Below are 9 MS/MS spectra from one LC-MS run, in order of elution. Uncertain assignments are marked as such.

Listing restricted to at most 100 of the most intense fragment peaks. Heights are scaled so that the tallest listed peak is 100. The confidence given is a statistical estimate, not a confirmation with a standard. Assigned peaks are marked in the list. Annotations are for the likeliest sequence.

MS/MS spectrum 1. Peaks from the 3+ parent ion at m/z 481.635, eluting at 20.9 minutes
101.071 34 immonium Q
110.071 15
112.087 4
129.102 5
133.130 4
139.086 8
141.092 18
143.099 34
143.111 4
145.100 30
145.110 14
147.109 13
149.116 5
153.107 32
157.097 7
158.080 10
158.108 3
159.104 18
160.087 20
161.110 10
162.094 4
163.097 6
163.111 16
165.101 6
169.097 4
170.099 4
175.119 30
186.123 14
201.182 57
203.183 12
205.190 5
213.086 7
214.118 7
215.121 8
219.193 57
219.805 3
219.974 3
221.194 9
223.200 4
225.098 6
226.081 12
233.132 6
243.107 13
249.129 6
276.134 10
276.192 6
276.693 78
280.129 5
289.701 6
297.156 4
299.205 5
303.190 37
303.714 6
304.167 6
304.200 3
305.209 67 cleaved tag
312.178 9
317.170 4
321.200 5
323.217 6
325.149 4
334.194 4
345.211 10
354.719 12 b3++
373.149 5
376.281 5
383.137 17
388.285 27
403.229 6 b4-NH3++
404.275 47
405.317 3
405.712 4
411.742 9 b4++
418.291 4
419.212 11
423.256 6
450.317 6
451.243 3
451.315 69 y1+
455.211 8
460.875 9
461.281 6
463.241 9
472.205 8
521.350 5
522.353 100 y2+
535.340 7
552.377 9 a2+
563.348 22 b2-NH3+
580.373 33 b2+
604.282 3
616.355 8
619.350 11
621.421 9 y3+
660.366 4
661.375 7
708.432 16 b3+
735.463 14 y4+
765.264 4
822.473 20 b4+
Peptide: K(itraq8)FQNVAK(itraq8) [60%]

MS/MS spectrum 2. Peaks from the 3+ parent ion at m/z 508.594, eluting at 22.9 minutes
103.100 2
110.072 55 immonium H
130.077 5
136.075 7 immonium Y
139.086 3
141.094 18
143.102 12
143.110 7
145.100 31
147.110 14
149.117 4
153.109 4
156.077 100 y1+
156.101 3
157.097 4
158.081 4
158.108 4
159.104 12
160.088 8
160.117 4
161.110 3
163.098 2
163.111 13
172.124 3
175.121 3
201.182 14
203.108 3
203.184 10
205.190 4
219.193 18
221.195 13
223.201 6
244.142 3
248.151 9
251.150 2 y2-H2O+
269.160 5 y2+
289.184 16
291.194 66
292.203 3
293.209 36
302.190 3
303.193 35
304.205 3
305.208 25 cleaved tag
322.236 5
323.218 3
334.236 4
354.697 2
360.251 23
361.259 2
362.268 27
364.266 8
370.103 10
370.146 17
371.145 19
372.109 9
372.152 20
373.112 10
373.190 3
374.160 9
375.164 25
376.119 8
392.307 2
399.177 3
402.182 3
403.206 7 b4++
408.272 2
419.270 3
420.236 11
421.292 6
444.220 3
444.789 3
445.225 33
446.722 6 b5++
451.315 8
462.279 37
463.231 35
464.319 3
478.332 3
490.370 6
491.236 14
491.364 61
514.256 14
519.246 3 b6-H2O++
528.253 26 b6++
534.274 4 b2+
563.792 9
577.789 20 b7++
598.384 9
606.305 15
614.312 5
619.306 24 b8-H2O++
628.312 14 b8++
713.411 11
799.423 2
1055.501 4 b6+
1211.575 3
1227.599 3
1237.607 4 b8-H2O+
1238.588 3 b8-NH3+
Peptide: (itraq8)-NDRDSYVTIH [99%]

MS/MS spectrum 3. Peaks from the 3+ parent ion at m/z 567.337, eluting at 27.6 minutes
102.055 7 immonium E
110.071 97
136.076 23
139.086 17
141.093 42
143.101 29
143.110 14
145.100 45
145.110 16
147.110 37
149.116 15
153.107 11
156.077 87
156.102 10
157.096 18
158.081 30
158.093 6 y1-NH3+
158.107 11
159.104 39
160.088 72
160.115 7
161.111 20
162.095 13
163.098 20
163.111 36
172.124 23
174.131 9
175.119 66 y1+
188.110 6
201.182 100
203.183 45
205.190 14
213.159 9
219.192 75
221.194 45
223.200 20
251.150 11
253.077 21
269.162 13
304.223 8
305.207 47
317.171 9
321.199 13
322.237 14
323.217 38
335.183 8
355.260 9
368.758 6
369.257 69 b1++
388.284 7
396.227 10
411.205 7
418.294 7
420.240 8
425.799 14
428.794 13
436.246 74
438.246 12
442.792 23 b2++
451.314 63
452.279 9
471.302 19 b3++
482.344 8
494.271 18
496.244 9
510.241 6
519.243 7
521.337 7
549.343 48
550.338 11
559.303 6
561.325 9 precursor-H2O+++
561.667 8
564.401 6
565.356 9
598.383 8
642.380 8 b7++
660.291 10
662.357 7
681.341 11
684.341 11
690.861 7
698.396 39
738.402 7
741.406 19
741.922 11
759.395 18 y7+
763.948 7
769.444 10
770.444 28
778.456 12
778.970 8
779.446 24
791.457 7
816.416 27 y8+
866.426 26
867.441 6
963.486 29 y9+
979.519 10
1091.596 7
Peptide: (itraq8)-K(itraq8)FGPSGTLER [80%]

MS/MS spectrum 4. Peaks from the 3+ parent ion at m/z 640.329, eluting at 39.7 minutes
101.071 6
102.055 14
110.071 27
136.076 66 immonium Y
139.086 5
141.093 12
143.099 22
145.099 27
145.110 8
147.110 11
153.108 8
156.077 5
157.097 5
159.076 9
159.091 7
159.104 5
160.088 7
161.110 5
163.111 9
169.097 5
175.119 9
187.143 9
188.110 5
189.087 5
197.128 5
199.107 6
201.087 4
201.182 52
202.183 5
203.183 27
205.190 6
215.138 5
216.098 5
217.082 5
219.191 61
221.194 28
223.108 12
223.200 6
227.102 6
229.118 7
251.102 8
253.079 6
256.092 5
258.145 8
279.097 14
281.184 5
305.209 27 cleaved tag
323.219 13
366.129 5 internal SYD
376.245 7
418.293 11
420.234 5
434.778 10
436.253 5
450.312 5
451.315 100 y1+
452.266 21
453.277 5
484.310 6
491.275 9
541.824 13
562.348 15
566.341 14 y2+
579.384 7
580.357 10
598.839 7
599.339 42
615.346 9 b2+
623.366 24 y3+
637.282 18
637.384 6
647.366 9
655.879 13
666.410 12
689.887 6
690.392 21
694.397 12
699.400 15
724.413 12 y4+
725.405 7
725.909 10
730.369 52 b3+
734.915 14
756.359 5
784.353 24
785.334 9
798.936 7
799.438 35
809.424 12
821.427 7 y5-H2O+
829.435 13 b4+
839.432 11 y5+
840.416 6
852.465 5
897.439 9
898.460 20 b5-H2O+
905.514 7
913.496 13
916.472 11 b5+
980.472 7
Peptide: (itraq8)-FYDVSYDTGDK(itraq8) isolated at M+1 [99%]

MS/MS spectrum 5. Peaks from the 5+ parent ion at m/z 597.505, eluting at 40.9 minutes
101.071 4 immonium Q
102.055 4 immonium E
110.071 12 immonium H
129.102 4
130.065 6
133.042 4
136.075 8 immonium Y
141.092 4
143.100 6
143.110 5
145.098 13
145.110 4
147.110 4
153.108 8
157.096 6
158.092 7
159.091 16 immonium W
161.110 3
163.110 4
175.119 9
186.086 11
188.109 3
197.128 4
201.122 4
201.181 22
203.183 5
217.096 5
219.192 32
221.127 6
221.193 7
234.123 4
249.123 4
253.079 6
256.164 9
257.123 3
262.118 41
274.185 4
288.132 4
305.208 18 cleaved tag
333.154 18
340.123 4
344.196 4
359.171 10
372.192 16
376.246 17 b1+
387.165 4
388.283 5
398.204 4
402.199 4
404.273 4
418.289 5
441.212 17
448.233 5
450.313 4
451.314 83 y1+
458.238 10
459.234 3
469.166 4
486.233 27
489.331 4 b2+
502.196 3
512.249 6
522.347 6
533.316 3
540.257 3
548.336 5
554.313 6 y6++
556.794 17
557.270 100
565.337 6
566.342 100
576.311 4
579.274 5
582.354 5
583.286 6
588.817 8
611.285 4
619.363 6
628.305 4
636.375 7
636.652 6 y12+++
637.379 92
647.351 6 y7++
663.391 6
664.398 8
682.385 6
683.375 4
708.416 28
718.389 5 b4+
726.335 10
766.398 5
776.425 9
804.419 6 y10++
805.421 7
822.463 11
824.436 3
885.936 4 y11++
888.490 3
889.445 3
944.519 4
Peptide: (itraq8)-AINDLEDHYGQEWTFHDRK(itraq8) isolated at M+1 [90%]; else (itraq8)-AINDLEDHYGQEWTFHRDK(itraq8) isolated at M+1 [5%]

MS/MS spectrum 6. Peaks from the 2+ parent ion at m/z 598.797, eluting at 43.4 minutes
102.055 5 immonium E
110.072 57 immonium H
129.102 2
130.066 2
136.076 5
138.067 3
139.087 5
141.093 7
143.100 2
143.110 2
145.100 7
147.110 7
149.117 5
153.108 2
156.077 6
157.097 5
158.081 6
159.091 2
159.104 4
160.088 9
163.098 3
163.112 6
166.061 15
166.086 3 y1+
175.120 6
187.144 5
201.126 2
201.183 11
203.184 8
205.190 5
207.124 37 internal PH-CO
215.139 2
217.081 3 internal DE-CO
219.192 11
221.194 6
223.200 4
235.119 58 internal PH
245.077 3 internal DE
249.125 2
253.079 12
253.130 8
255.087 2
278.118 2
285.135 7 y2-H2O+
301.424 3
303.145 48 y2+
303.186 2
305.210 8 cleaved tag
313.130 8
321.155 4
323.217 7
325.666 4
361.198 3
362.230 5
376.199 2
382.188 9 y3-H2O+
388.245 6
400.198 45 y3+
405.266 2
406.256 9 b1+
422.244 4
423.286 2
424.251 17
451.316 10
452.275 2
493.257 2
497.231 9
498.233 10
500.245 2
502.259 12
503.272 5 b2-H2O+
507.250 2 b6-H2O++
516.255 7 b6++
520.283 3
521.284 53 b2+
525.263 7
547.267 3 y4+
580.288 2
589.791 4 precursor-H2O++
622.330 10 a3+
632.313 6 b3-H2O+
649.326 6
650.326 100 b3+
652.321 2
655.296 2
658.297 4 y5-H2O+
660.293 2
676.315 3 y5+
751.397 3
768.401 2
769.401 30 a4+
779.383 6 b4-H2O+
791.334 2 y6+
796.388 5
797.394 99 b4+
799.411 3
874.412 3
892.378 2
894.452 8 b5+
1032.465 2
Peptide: (itraq8)-TDEFPHF [99%]

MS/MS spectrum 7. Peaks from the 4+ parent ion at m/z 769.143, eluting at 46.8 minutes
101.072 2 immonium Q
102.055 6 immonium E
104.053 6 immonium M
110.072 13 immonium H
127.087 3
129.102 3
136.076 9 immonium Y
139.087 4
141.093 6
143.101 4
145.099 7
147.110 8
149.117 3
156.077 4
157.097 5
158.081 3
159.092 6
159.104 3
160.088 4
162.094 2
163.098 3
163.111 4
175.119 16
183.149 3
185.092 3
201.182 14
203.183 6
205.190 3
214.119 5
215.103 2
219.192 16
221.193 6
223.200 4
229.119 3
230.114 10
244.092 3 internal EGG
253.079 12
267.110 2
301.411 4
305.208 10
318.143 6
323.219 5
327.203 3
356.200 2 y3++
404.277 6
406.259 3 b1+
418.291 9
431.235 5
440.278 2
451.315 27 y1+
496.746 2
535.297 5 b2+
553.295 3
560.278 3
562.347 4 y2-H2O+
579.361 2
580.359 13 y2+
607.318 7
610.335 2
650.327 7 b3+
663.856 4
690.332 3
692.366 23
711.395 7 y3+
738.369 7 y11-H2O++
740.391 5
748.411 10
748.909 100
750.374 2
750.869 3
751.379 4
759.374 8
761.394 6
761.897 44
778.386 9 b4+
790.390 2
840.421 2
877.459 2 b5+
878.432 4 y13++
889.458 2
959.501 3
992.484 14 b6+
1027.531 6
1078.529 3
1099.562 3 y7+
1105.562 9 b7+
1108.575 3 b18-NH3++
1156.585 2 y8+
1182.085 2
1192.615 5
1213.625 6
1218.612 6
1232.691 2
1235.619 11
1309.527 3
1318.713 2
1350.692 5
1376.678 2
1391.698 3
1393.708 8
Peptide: (itraq8)-TEN(deam)QVDLLVVYAHEGGTTEMEK(itraq8) isolated at M+1 [80%]

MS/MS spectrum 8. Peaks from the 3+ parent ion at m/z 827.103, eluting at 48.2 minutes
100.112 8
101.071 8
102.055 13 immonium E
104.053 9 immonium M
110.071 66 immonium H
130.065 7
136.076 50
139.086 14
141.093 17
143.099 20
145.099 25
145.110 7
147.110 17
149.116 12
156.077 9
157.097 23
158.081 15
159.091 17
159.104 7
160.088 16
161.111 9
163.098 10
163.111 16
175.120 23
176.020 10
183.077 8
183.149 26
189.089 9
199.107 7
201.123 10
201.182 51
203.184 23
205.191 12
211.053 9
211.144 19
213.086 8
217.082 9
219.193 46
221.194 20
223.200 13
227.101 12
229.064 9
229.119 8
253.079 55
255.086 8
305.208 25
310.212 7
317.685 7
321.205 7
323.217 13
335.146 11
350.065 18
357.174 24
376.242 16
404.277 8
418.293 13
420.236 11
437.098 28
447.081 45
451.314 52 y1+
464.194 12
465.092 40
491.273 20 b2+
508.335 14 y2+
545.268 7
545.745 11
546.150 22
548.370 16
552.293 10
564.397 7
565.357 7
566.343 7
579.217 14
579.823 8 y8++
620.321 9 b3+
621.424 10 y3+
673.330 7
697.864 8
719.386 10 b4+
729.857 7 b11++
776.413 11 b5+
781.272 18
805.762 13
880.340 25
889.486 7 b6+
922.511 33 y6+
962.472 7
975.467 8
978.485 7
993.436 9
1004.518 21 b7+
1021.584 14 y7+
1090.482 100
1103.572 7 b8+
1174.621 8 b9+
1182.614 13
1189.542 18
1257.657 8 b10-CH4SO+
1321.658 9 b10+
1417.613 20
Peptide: (itraq8)-ADEVGIDVAM(ox)HVGEDLGK(itraq8) [99%]

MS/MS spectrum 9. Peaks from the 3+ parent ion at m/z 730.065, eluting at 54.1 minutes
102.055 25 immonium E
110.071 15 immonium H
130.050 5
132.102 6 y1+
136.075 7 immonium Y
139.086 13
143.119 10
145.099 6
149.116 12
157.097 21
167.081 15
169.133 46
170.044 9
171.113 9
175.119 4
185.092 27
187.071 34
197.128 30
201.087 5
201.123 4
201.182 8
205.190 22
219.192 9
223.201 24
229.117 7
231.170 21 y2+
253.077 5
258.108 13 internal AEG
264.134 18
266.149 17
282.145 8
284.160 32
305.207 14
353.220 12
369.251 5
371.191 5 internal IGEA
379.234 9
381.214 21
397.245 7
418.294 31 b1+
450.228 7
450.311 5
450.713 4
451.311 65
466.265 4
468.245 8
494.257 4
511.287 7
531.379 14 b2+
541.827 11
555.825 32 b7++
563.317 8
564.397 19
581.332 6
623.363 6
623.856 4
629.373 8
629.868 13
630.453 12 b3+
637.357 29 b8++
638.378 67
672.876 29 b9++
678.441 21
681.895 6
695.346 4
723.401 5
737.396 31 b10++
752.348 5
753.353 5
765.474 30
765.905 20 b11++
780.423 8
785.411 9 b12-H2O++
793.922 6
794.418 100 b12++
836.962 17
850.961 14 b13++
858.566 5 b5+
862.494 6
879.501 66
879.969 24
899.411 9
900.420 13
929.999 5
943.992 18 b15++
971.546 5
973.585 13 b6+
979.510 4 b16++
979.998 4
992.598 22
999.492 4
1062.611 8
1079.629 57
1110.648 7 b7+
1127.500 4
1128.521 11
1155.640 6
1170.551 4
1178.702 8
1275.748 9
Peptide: (itraq8)-IIVVEDHYAEGGIGEAVL [99%]

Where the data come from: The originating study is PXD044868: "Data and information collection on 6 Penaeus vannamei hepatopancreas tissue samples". Organism: Penaeus vannamei. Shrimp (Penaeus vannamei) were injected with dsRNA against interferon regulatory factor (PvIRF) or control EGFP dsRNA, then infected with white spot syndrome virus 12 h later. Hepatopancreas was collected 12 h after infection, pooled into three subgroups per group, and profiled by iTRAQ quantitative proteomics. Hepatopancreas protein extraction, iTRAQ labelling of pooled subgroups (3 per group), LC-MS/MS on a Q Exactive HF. Conditions of this sample: material: hepatopancreas; treatment: white spot syndrome virus infection; time: 12 h post infection. Enzymatic digestion was performed using trypsin. Run on Q Exactive HF.